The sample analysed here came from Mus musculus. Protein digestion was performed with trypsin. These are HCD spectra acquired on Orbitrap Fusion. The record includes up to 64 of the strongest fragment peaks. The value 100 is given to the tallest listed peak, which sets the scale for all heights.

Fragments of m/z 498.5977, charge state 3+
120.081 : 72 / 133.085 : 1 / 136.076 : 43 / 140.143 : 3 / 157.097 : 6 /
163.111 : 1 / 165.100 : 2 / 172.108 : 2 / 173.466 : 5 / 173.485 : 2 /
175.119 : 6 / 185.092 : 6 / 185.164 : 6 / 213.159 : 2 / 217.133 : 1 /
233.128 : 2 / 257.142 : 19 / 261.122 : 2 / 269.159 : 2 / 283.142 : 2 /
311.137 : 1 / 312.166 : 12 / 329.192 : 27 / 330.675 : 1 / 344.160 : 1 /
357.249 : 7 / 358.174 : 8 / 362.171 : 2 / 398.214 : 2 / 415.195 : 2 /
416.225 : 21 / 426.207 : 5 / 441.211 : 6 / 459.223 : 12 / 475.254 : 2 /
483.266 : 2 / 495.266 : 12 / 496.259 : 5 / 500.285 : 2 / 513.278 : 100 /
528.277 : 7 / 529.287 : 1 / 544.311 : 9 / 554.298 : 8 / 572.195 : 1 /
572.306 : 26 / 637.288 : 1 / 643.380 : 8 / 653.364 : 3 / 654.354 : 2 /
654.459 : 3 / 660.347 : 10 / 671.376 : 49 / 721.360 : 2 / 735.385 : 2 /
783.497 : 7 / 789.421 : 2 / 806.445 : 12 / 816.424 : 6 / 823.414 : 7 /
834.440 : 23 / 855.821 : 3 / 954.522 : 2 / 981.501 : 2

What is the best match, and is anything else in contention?
PPYTIVYFPSPGR (prob. 0.99)

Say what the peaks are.
175.12 (y1), 329.19 (y3), 165.10 (y3^2), 416.23 (y4), 513.28 (y5), 257.14 (y5^2), 660.35 (y6), 330.68 (y6^2), 823.41 (y7), 358.17 (b3), 459.22 (b4), 572.31 (b5), 671.38 (b6), 834.44 (b7), 981.50 (b8), 312.17 (y3-NH3), 398.21 (y4-H2O), 495.27 (y5-H2O), 441.21 (b4-H2O), 554.30 (b5-H2O), 653.36 (b6-H2O), 816.42 (b7-H2O), 544.31 (a5), 643.38 (a6), 806.45 (a7), 157.10 (internal-PS-CO), 185.09 (internal-PS), 185.16 (internal-IV-CO), 213.16 (internal-IV), 233.13 (internal-PY-CO), 261.12 (internal-PY), 283.14 (internal-YF-CO), 311.14 (internal-YF), 344.16 (internal-PYT-H2O), 362.17 (internal-PYT), 475.25 (internal-PYTI), 120.08 (imm F), 136.08 (imm Y)

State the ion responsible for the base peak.
m/z 513.278 is identified as y5, representing the last 5 residues (PSPGR), charge 1+.